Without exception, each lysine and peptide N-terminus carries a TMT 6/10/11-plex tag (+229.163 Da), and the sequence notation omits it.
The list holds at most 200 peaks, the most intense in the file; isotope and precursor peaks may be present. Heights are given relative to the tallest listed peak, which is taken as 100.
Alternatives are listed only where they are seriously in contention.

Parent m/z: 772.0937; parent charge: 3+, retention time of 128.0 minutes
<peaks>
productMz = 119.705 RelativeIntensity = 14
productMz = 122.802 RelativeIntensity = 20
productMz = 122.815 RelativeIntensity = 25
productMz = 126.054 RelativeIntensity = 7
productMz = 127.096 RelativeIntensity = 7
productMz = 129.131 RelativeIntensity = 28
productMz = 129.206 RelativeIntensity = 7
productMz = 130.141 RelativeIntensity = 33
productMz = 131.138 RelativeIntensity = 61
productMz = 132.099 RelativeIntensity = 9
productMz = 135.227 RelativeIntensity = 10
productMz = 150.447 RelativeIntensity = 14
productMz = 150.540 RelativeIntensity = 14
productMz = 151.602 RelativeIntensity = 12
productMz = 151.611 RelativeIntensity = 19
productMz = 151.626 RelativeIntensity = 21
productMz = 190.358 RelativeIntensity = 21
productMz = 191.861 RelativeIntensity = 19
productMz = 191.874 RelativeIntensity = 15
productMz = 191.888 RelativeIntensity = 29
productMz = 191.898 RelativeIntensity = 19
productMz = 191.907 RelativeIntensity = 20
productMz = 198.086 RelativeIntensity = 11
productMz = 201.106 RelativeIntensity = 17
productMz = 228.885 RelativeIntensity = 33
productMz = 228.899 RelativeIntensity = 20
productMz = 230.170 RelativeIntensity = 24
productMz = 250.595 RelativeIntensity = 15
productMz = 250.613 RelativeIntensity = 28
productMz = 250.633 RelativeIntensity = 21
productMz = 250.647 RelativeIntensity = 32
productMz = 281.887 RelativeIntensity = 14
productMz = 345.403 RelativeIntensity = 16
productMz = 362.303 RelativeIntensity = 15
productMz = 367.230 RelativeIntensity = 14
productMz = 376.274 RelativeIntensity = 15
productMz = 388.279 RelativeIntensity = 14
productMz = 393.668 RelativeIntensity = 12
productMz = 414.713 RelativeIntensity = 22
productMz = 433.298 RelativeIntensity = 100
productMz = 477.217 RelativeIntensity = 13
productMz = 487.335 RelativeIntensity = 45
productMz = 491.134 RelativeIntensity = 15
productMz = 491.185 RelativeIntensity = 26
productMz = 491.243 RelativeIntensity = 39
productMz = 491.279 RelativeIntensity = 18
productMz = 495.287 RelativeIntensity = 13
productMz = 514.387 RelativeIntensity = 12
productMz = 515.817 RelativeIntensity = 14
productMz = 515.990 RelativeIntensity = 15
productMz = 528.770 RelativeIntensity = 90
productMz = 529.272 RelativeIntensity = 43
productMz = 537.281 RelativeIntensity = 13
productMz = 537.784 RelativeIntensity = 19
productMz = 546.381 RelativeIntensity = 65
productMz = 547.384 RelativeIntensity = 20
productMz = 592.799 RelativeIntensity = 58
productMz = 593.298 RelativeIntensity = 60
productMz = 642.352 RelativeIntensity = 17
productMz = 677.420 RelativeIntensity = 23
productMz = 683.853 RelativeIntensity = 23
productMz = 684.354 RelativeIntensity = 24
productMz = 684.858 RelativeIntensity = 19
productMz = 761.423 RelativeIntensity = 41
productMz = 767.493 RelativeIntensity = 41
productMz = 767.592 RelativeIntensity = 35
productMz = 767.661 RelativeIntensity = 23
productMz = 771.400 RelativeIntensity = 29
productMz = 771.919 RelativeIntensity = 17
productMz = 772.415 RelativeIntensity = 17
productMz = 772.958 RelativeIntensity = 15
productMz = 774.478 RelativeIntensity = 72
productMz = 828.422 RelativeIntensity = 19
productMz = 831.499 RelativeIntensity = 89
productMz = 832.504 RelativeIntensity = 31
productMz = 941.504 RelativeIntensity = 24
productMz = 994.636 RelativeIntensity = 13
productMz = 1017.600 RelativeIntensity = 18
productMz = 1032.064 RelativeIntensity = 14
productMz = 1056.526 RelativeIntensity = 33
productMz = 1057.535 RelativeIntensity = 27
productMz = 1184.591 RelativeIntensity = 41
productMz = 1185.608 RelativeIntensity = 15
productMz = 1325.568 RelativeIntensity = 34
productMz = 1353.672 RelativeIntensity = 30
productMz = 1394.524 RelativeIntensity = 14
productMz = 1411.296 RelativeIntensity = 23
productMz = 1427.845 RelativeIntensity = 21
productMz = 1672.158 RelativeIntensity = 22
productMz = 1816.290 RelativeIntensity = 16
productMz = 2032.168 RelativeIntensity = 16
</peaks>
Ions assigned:
376.274	y(1) +K
433.298	y(2) +G
546.381	y(3) +L
677.420	y(4) +M
774.478	y(5) +P
831.499	y(6) +G
1017.600	y(8) +SV
367.230	b(1) +H
495.287	b(2) +Q
642.352	b(3) +F
828.422	b(5) +EG
414.713	b(5)^2
941.504	b(6) +L
1056.526	b(7) +D
528.770	b(7)^2
1184.591	b(8) +Q
592.799	b(8)^2
683.853	b(10)-H2O^2
230.170	intact tag
129.131	tag reporter
130.141	tag reporter
131.138	tag reporter
529.272	b(7)^2 isotope
547.384	y(3) isotope
593.298	b(8)^2 isotope
684.354	b(10)-H2O^2 isotope
684.858	b(10)-H2O^2 2nd isotope
832.504	y(6) isotope
1057.535	b(7) isotope
Sequence: HQFEGLDQISVGPMLGK (0.99)
Formula: C98[13C]8H170N24[15N]2O29S | Monoisotopic mass: 2313.2557 Da | Explained intensity: 48% | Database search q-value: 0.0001 | Observed mass: 2313.259 Da

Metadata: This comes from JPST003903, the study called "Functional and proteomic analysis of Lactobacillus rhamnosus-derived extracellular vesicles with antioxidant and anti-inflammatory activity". Organism(s): Lacticaseibacillus rhamnosus. The sample: strain: BS-Pro-8 (KCTC 15876BP); material: bacterial vesicles (extracellular vesicles and cell-derived vesicles, pooled); method: TMT 6-plex, nano-LC C18, Orbitrap Exploris 480; tmt channels: extracellular vesicles and cell-derived vesicles. The proteins underwent trypsin digestion. Fragmentation type: HCD.